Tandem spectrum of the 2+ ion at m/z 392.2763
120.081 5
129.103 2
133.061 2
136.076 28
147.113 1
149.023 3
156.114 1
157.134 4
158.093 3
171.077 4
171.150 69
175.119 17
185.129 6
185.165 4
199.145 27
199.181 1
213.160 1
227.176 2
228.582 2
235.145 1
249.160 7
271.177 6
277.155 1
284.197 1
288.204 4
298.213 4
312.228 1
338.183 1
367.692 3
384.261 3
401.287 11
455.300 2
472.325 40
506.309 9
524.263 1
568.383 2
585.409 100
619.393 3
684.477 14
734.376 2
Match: VVIAILR - 99%
Formula: C37H70N10O8; Theoretical neutral mass: 782.5378 Da; Precursor error: +0.3 ppm; Share of listed intensity explained: 81%; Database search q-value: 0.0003; Precursor neutral mass: 782.538 Da
Fragment matches: 157.13 [internal IA-CO], 158.09 [y(1)-NH3], 171.15 [a(2)], 175.12 [y(1)], 185.13 [internal IA], 185.17 [internal VI-CO], 199.15 [b(2)], 199.18 [internal IL-CO], 213.16 [internal VI], 227.18 [internal IL], 271.18 [y(2)-NH3], 284.20 [internal VIA], 288.20 [y(2)], 298.21 [internal IAI], 312.23 [b(3)], 384.26 [y(3)-NH3], 401.29 [y(3)], 455.30 [y(4)-NH3], 472.33 [y(4)], 568.38 [y(5)-NH3], 585.41 [y(5)], 684.48 [y(6)]

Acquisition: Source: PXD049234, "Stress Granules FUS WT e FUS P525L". This sample is of Homo sapiens origin. Sample details: material: stress granule immunoprecipitate; genotype: FUS wild type; treatment: anti-GFP pull-down (GFP-G3BP1); stress: sodium arsenite 0.5 mM. The proteins were cleaved with trypsin. Which instrument and fragmentation? Orbitrap Exploris 480 and HCD.